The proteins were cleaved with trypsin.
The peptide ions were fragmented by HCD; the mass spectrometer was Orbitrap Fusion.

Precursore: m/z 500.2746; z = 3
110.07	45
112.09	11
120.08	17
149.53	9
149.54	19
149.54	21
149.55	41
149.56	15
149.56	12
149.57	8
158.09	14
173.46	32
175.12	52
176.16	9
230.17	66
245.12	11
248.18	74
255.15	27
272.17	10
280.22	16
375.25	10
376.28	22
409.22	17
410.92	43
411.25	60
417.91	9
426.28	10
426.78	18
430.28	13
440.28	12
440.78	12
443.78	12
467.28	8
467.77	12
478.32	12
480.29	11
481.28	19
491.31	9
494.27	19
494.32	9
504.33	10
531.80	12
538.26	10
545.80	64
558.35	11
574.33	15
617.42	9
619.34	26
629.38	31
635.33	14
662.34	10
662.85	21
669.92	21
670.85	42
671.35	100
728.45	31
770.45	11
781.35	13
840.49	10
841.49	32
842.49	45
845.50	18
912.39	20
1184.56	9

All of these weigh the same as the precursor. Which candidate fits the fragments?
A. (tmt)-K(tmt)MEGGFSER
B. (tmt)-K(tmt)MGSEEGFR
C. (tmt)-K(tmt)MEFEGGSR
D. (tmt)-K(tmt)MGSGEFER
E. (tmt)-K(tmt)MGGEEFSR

Answer: E, (tmt)-K(tmt)MGGEEFSR. Matched b and y fragment ions: 6 for A, 4 for B, 5 for C, 4 for D and 9 for E.

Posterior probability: 99%
Fragment ions: 230.17: whole tag, 545.80: b6^2+, 175.12: y1, 619.34: b7^2+, 662.85: b8^2+, 912.39: y8, 481.28: b5^2+, 494.27: parent-H2O^3+, 120.08: imm(F), 409.22: y3, 158.09: y1-NH3, 781.35: y7, 245.12: y2-NH3, 112.09: imm(R-NH3), 538.26: y4